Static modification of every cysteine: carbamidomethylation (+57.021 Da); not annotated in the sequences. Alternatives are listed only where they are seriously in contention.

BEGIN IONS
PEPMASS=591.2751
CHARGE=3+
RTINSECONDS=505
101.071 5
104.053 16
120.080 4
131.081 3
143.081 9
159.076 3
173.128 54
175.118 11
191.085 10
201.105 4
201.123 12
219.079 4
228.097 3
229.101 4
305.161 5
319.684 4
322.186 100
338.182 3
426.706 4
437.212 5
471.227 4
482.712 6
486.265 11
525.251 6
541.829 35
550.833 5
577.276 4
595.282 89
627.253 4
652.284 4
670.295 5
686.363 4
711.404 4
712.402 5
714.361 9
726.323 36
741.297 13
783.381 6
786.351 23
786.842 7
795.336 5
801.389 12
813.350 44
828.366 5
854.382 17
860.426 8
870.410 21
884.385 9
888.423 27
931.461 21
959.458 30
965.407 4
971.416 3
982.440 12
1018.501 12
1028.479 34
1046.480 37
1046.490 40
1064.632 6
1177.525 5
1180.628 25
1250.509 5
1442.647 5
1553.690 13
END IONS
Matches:
1. SLERPMSSASMASDFR: almost certain, 99%
Elemental formula: C72H118N22O26S2 | Monoisotopic mass: 1770.8029 Da | Matched intensity: 75%
Labelled peaks: y1 175.118, y2 322.186, y3 437.212, y5 595.282, y6 726.323, y7 813.350, y8 884.385, y9 971.416, y13 1442.647, y14 2+ 786.351, b2 201.123, b4 486.265, b6 714.361, b7 801.389, b8 888.423, b9 959.458, b10 1046.490, b11 1177.525, y2-NH3 305.161, y5-H2O 577.276, y7-H2O 795.336, y14-H2O 1553.690, b7-H2O 783.381, b8-H2O 870.410, b9-H2O 2+ 471.227, b10-H2O 1028.479, a2 173.128, a6 686.363, a8 860.426, a9 931.461, a10 1018.501, internal-SA-CO 131.081, internal-SA 159.076, internal-MS-CO 191.085, internal-PM-CO 201.105, internal-MS 219.079, internal-PM 229.101, immonium M 104.053, immonium F 120.080

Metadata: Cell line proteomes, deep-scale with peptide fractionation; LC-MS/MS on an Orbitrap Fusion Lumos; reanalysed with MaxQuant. The digesting enzyme was trypsin. What were the spectra measured on? Orbitrap Fusion Lumos.